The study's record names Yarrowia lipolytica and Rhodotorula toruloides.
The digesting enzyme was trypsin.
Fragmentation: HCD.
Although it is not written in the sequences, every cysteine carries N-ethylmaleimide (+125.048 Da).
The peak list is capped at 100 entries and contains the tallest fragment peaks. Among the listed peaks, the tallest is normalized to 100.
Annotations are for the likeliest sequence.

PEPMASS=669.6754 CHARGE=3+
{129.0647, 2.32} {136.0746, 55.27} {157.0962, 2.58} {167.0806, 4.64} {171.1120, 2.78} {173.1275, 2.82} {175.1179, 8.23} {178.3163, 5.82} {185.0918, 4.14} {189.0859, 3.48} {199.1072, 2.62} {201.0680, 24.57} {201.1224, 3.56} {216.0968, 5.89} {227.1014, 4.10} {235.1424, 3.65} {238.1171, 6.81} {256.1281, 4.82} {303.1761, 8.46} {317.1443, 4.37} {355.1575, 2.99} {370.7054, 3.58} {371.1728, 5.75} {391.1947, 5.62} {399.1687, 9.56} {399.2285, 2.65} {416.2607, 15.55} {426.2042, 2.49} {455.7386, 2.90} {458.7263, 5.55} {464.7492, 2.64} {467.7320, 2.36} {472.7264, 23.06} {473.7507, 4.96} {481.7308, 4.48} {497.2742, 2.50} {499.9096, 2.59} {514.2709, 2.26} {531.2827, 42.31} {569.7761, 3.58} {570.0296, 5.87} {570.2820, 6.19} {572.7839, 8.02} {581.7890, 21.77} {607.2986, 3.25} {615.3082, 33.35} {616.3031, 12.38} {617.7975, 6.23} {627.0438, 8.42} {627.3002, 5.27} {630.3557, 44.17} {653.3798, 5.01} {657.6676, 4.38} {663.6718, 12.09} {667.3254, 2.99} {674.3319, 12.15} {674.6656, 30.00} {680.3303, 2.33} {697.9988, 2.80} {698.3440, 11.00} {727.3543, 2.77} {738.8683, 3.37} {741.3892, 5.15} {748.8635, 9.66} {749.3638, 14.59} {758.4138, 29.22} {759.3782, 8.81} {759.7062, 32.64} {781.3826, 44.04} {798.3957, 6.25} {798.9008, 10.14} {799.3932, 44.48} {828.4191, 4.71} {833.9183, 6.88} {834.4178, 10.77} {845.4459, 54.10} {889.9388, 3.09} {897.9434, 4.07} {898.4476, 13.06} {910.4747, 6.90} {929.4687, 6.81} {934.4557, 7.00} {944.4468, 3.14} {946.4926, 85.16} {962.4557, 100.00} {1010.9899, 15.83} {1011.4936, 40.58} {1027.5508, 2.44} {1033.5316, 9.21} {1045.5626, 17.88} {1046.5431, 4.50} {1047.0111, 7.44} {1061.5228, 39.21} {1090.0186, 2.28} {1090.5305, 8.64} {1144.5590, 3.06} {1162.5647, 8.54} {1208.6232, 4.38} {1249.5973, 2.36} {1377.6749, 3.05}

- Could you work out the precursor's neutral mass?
  A neutral mass of 2006.004 Da follows from (m/z − 1.00728) × 3.

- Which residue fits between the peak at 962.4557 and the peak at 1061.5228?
  The interval measures 99.0671 and matches valine (V), residue mass 99.0684.

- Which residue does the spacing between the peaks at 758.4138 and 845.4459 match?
  gap=87.0321; residue=serine (S); residue mass=87.0320

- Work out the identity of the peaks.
  175.1179 = y(1), 303.1761 = y(2), 416.2607 = y(3), 531.2827 = y(4), 630.3557 = y(5), 758.4138 = y(6), 845.4459 = y(7), 946.4926 = y(8), 473.7507 = y(8)²⁺, 1045.5626 = y(9), 1208.6232 = y(10), 615.3082 = b(5), 799.3932 = b(7), 962.4557 = b(8), 481.7308 = b(8)²⁺, 1061.5228 = b(9), 1162.5647 = b(10), 581.7890 = b(10)²⁺, 1249.5973 = b(11), 738.8683 = b(13)²⁺, 741.3892 = y(6)-NH3, 370.7054 = y(6)-H2O²⁺, 828.4191 = y(7)-NH3, 929.4687 = y(8)-NH3, 464.7492 = y(8)-H2O²⁺, 1027.5508 = y(9)-H2O, 781.3826 = b(7)-H2O, 391.1947 = b(7)-H2O²⁺, 944.4468 = b(8)-H2O, 472.7264 = b(8)-H2O²⁺, 1144.5590 = b(10)-H2O, 572.7839 = b(10)-H2O²⁺, 616.3031 = b(11)-H2O²⁺, 680.3303 = b(12)-H2O²⁺, 934.4557 = a(8), 1033.5316 = a(9), 663.6718 = precursor-H2O³⁺, 157.0962 = int PS-CO, 167.0806 = int PS-H2O, 173.1275 = int VT-CO, 185.0918 = int PS, 189.0859 = int TS, 201.1224 = int VT, 216.0968 = int SQ, 317.1443 = int TSQ, 136.0746 = immonium Y

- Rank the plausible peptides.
  RIETDPSYVTSQVDIQR
How sure: near certain
Runners-up: none

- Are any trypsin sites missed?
  Yes; the enzyme missed 1, after R1.

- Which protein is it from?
  BY PROTMAP: gi|342321265|gb|EGU13199.1| Proteophosphoglycan ppg4 [Rhodotorula glutinis ATCC 204091] (FGENESH: predicted gene_9.430, A0A0K3CJV9, Rhodotorula toruloides), residues 1275 to 1291 (shared; other genes: 2).

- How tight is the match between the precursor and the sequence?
  The calculated value is m/z 669.6762, and the resulting error is -1.3 ppm.

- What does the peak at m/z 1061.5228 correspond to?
  You are looking at b(9) at m/z 1061.5228, which corresponds to the first 9 residues (RIETDPSYV), charge 1+.